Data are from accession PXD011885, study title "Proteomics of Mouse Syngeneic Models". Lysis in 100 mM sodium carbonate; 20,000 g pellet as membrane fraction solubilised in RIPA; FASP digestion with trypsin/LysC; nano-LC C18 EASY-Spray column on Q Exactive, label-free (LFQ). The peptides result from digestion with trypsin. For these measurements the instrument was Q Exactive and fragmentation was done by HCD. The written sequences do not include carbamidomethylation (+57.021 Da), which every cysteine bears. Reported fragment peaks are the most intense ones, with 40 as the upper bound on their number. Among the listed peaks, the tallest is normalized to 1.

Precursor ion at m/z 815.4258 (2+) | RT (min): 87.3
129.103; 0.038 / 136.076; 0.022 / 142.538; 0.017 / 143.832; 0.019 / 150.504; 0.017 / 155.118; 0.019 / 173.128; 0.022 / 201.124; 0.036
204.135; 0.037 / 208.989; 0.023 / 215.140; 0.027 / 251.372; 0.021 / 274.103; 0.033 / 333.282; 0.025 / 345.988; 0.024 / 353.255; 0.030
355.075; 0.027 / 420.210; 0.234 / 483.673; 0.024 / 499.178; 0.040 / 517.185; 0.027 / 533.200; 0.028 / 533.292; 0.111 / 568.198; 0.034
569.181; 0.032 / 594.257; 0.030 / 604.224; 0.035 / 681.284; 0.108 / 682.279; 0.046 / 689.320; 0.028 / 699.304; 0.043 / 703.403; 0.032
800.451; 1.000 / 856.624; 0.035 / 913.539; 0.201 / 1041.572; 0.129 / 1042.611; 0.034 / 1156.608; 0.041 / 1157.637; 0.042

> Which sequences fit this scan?
LSTGDDGALPGLISEGK [confident]

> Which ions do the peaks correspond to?
y1-18 (129.103); a2 (173.128); b2 (201.124); y2 (204.135); int. TGD (274.103); y4 (420.210); y5 (533.292); b8-18 (699.304); y7 (703.403); y8 (800.451); y9 (913.539); y12 (1156.608)

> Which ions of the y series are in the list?
y2, y4, y5, y7, y8, y9 and y12.

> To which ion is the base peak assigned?
Identity of m/z 800.451: y8 - the last 8 residues (PGLISEGK), charge 1+.